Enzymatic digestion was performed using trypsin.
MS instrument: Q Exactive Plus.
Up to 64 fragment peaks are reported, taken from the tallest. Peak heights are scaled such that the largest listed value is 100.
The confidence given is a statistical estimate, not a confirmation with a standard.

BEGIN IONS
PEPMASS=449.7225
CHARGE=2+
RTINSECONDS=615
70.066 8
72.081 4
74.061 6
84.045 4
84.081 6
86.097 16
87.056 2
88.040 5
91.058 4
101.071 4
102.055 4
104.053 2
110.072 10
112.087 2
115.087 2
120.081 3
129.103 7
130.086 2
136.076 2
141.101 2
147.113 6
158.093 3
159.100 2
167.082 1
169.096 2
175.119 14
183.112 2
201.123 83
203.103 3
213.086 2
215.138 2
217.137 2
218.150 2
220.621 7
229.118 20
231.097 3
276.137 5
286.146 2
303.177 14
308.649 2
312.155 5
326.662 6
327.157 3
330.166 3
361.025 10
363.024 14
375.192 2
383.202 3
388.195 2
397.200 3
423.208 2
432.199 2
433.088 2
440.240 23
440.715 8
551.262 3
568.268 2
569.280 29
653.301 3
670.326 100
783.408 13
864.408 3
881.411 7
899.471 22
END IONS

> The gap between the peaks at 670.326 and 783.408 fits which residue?
The residue mass of leucine or isoleucine (L/I) is 113.084, which matches the gap of 113.082.

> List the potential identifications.
DLTEHQR (0.99)

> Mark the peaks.
- 74.061: imm. T
- 84.045: imm. E-H2O
- 86.097: imm. L/I
- 88.040: a1
- 101.071: imm. Q
- 102.055: imm. E
- 110.072: imm. H
- 112.087: imm. R-NH3
- 158.093: y1-NH3
- 175.119: y1
- 201.123: a2
- 203.103: int(TE-CO)
- 213.086: int(TE-H2O)
- 215.138: int(LT)
- 229.118: b2
- 231.097: int(TE)
- 276.137: y4-H2O^2
- 303.177: y2
- 312.155: b3-H2O
- 326.662: y5-H2O^2
- 327.157: y5-NH3^2
- 330.166: b3
- 383.202: y6-H2O^2
- 423.208: y3-NH3
- 440.240: y3
- 440.715: precursor-H2O^2
- 551.262: y4-H2O
- 569.280: y4
- 653.301: y5-NH3
- 670.326: y5
- 783.408: y6

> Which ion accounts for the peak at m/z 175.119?
m/z 175.119 is due to y1, that is, the last residue (R), charge 1+.

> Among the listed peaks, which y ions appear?
y1, y2, y3, y4, y5 and y6.

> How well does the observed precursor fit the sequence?
The theoretical m/z is 449.7225, which gives an error of 0.0 ppm.